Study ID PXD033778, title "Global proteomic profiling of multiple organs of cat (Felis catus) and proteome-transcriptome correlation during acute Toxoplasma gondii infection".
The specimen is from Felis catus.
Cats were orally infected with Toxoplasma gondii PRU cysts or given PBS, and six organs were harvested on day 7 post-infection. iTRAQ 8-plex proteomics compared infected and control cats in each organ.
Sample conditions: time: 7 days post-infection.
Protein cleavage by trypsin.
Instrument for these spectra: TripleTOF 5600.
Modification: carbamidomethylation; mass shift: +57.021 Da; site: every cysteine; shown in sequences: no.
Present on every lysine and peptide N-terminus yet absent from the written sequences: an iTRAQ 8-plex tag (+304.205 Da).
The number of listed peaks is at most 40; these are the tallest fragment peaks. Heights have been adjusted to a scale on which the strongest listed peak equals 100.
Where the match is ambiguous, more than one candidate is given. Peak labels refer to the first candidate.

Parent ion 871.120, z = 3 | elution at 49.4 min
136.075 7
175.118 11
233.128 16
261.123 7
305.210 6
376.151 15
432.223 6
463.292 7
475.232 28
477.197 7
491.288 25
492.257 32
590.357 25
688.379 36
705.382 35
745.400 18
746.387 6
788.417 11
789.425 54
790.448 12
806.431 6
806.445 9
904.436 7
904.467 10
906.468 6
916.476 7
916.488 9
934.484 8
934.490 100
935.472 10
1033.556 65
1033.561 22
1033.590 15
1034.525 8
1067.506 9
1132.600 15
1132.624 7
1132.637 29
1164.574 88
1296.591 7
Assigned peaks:
y1 175.12
y4 492.26
y6 688.38
y7 789.43
y8 904.47
y9 1067.51
y10 1164.57
b1 491.29
b2 590.36
b3 705.38
b4 806.43
b5 934.49
b6 1033.56
b7 1132.62
y4-17 475.23
b4-18 788.42
b5-18 916.49
a1 463.29
int(PY-28) 233.13
int(PY) 261.12
int(PYD) 376.15
int(PYDT) 477.20
imm. Y 136.08
intact tag 305.21
Top candidate: WVDTQVVLAMPYDTPVPGYR (99%)
PTMs: only the fixed ones
Monoisotopic mass: 2610.3459 Da
Share of listed intensity explained: 72%
Measured neutral mass: 2610.338 Da
Order not fixed by the main ion series: L8-M10, P15-V16, P17-Y19